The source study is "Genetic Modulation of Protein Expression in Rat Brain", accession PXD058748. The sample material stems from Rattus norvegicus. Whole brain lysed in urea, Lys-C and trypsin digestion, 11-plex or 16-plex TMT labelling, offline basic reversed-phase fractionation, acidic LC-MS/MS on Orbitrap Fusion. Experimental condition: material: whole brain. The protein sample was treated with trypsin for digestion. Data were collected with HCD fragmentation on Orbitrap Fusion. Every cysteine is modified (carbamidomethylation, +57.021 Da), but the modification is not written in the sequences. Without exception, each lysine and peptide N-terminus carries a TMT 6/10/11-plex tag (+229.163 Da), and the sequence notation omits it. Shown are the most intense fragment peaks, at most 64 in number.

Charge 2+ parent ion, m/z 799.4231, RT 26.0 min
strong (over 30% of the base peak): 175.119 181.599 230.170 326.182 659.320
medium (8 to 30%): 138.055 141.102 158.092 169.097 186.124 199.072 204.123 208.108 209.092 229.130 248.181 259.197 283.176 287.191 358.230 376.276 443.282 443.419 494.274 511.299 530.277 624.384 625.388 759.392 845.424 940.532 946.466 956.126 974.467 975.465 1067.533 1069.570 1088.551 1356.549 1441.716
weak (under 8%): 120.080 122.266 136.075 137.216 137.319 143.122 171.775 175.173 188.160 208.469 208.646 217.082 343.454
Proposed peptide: GAGDEVSELPAPAR (confidence 0.99)
Modified residues: only the fixed ones
Share of listed intensity explained: 45%
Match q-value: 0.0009
Observed mass: 1596.832 Da
Residues the ladder does not order: G3-D4, V6-S7, P10-A13
Peak identities:
m/z 158.09: y1-NH3
m/z 175.12: y1
m/z 229.13: y2-NH3
m/z 230.17: tag ion
m/z 259.20: a1
m/z 287.19: b1
m/z 326.18: y3-NH3
m/z 358.23: b2
m/z 494.27: y5-NH3
m/z 511.30: y5
m/z 530.28: b4
m/z 624.38: y6
m/z 659.32: b5
m/z 845.42: b7
m/z 946.47: a8
m/z 974.47: b8